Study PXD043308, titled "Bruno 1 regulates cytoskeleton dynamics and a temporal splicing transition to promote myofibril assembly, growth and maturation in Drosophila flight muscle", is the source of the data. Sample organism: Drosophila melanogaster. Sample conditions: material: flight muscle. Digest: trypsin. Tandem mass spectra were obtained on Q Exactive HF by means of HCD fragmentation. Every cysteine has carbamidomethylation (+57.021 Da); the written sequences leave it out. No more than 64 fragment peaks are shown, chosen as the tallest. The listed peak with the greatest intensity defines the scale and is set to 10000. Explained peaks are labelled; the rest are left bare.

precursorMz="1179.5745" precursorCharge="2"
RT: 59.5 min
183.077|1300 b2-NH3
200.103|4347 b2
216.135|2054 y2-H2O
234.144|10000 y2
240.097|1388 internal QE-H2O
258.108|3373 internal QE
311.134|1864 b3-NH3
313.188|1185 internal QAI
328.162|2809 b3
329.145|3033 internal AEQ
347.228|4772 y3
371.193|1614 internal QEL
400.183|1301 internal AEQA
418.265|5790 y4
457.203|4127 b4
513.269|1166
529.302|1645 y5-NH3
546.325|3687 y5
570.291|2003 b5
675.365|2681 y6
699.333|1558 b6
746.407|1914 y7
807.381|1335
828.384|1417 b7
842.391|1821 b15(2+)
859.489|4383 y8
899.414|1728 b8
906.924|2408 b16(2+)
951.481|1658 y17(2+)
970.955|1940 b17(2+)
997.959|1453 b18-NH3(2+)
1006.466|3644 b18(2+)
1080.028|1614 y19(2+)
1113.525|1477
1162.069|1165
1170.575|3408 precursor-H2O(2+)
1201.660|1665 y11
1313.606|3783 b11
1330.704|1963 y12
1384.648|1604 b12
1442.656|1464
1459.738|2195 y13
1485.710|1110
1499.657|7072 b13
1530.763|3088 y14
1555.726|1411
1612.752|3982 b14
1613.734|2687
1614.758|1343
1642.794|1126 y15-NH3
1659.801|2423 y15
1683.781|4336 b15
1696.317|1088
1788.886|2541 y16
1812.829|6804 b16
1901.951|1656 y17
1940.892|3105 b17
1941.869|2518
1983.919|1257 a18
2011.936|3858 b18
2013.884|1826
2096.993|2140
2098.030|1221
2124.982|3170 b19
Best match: AQQELEEAEERADLAEQAISK
Match confidence: confident
Modified residues: none; Molecular formula: C97H160N28O40; Calculated mass: 2357.1347 Da; Precursor mass error: -0.1 ppm; Bonds covered: 18 of 20; Neutral mass: 2357.134 Da